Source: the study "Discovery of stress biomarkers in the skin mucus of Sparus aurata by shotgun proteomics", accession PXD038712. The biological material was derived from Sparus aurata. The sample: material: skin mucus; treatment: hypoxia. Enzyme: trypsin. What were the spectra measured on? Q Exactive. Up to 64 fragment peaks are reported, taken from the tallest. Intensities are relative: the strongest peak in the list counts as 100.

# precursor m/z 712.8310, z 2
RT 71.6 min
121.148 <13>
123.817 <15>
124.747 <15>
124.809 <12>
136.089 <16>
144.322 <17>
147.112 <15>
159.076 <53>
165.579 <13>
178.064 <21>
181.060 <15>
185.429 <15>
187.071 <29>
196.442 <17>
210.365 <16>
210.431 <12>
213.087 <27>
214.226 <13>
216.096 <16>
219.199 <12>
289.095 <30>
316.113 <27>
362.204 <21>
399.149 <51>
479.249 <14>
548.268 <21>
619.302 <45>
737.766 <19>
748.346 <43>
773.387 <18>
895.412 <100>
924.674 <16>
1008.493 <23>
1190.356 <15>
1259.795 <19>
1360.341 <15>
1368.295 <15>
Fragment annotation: y1 +K at 147.112 | y3 +NT at 362.204 | y5 +GE at 548.268 | y6 +A at 619.302 | y7 +E at 748.346 | y8 +F at 895.412 | y9 +L at 1008.493 | b2 +DA at 187.071 | b3 +E at 316.113 | b4-H2O at 399.149 | a2 at 159.076 | int. NT at 216.096
Shortlist:
  DAETLFEAGENTK 99%
Modifications: none; Molecular formula: C60H93N15O25; Monoisotopic mass: 1423.6467 Da; Precursor mass error: +0.5 ppm; Bond coverage: 9 of 12; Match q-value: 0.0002; From protein: Annexin (LOC115592787, A0A671XRZ8)